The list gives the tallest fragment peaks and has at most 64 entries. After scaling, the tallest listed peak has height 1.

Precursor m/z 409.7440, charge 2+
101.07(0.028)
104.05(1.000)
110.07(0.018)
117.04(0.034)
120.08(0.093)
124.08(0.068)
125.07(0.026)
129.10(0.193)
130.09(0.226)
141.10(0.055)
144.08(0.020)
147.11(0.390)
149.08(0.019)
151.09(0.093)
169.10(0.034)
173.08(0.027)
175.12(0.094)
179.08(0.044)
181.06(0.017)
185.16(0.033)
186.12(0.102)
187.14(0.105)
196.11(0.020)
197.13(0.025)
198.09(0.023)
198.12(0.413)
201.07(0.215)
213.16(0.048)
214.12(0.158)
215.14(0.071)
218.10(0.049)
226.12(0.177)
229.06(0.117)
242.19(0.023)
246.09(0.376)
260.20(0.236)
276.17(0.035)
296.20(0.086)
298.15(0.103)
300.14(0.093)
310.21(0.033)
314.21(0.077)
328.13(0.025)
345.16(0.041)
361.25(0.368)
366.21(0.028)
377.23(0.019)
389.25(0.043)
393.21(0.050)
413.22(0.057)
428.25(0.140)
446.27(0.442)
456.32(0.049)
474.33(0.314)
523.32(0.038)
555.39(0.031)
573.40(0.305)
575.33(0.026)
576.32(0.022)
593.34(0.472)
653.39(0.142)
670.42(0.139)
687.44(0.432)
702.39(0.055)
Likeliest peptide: MNVLTIK
Reliability: 99%
Theoretical neutral mass: 817.4732 Da
Mass error: +0.3 ppm
Share of listed intensity explained: 62%
Bonds covered: 6 of 6
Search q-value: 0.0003
Source protein: 3-dehydroquinate dehydratase (aroD, P35146)
Position in protein: 1-7
Taxon: Bacillus subtilis
Observed mass: 817.473 Da
Order not shown by the fragments: none
Peak assignments: 104.05 (imm(M)), 129.10 (y1-H2O+), 130.09 (y1-NH3+), 147.11 (y1+), 185.16 (internal VL-CO), 186.12 (internal NV-CO), 187.14 (internal LT-CO), 197.13 (internal LT-H2O), 213.16 (internal VL), 214.12 (internal NV), 215.14 (internal LT), 218.10 (a2+), 229.06 (b2-NH3+), 242.19 (y2-H2O+), 246.09 (b2+), 260.20 (y2+), 296.20 (internal VLT-H2O), 314.21 (internal VLT), 328.13 (b3-NH3+), 345.16 (b3+), 361.25 (y3+), 428.25 (internal NVLT), 456.32 (y4-H2O+), 474.33 (y4+), 555.39 (y5-H2O+), 573.40 (y5+), 670.42 (y6-NH3+), 687.44 (y6+)

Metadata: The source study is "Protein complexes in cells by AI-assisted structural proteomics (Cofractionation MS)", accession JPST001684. Organism of origin: Bacillus subtilis subsp. subtilis str. 168. Experimental condition: strain: 168. Enzyme: trypsin. The experiment used Q Exactive as its mass spectrometer.